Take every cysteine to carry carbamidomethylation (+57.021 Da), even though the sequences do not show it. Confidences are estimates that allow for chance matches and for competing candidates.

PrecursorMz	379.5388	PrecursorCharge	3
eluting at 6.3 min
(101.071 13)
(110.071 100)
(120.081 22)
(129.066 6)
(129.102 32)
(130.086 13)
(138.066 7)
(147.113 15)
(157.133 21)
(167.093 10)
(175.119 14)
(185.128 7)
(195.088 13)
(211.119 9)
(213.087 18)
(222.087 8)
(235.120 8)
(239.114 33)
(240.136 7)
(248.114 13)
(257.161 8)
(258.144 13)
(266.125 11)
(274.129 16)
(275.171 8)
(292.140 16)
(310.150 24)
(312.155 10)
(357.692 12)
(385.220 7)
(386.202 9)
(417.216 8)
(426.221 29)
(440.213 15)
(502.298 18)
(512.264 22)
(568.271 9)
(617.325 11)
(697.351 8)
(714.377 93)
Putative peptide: LATHPDVQQK
Confidence in the match: 0.99
Modified residues: none
Formula: C49H81N15O16
Error: -3.5 ppm
Backbone bonds with an ion: 8 of 9
Residues whose order the peaks leave open: V7-Q8
Annotation:
(101.071 13) <imm. Q>
(110.071 100) <imm. H>
(120.081 22) <?>
(129.066 6) <?>
(129.102 32) <y1-H2O>
(130.086 13) <y1-NH3>
(138.066 7) <?>
(147.113 15) <y1>
(157.133 21) <a2>
(167.093 10) <?>
(175.119 14) <?>
(185.128 7) <b2>
(195.088 13) <?>
(211.119 9) <int TH-CO>
(213.087 18) <int PD>
(222.087 8) <?>
(235.120 8) <int HP>
(239.114 33) <int TH>
(240.136 7) <?>
(248.114 13) <?>
(257.161 8) <y2-H2O>
(258.144 13) <y2-NH3>
(266.125 11) <?>
(274.129 16) <?>
(275.171 8) <y2>
(292.140 16) <int ATH-H2O>
(310.150 24) <int ATH>
(312.155 10) <int PDV>
(357.692 12) <y6^2>
(385.220 7) <y3-H2O>
(386.202 9) <y3-NH3>
(417.216 8) <y7-H2O^2>
(426.221 29) <y7^2>
(440.213 15) <int PDVQ>
(502.298 18) <y4>
(512.264 22) <y9^2>
(568.271 9) <int PDVQQ>
(617.325 11) <y5>
(697.351 8) <y6-NH3>
(714.377 93) <y6>

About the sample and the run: Sample source (organism): Homo sapiens. Experimental condition: method: Q Exactive, LC-MS/MS. Fragmentation | HCD.